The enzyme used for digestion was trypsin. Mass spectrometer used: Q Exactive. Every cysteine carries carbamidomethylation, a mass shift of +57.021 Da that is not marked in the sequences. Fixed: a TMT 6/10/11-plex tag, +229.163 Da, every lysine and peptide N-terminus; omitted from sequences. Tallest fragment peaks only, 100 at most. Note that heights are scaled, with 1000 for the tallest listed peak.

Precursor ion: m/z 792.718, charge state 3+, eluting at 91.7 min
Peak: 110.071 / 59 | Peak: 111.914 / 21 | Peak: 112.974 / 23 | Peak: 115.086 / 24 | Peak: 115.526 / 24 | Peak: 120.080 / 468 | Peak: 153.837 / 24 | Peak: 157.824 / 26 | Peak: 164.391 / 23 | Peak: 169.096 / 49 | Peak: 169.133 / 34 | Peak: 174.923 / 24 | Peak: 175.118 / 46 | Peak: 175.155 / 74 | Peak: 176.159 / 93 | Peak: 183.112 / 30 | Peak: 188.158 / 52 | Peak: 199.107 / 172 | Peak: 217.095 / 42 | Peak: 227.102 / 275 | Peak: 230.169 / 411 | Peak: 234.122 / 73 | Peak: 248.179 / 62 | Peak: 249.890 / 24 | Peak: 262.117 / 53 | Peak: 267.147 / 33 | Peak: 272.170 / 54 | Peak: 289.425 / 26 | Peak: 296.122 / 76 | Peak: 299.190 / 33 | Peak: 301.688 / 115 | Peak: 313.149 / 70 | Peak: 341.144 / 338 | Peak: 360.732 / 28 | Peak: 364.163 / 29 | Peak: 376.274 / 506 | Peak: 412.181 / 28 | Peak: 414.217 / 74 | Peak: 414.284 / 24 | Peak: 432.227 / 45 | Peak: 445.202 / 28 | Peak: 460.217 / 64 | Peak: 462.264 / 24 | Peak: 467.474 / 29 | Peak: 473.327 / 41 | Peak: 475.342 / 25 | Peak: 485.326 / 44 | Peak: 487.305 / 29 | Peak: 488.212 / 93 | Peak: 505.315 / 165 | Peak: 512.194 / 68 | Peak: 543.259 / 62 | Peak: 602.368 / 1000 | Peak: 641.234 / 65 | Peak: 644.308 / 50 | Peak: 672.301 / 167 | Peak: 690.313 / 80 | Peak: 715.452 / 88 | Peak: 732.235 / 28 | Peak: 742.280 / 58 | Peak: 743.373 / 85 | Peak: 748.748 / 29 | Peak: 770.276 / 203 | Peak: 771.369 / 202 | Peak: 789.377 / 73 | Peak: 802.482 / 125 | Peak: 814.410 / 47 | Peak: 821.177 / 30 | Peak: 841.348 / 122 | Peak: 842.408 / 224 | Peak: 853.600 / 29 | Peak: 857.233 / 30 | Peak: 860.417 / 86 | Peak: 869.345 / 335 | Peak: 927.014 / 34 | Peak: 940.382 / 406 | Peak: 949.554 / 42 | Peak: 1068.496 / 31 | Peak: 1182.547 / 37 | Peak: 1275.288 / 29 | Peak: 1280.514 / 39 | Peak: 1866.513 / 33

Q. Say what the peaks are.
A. 376.274 = y1 | 505.315 = y2 | 602.368 = y3 | 301.688 = y3^2 | 715.452 = y4 | 802.482 = y5 | 949.554 = y6 | 512.194 = b2 | 641.234 = b3 | 770.276 = b4 | 869.345 = b5 | 940.382 = b6 | 1280.514 = b9 | 487.305 = y2-H2O | 414.217 = b2-H3PO4 | 543.259 = b3-H3PO4 | 672.301 = b4-H3PO4 | 771.369 = b5-H3PO4 | 842.408 = b6-H3PO4 | 1068.496 = b8-H3PO4 | 1182.547 = b9-H3PO4 | 742.280 = a4 | 841.348 = a5 | 169.096 = internal AP | 199.107 = internal PE-CO | 227.102 = internal PE | 234.122 = internal NF-CO | 262.117 = internal NF | 341.144 = internal PEN | 412.181 = internal APEN | 488.212 = internal PENF | 120.080 = immonium F | 230.169 = whole tag

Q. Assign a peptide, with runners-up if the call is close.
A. {"S[Phospho]DEEVAPENFFSLPEK": 0.99}

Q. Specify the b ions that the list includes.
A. b2, b3, b4, b5, b6 and b9.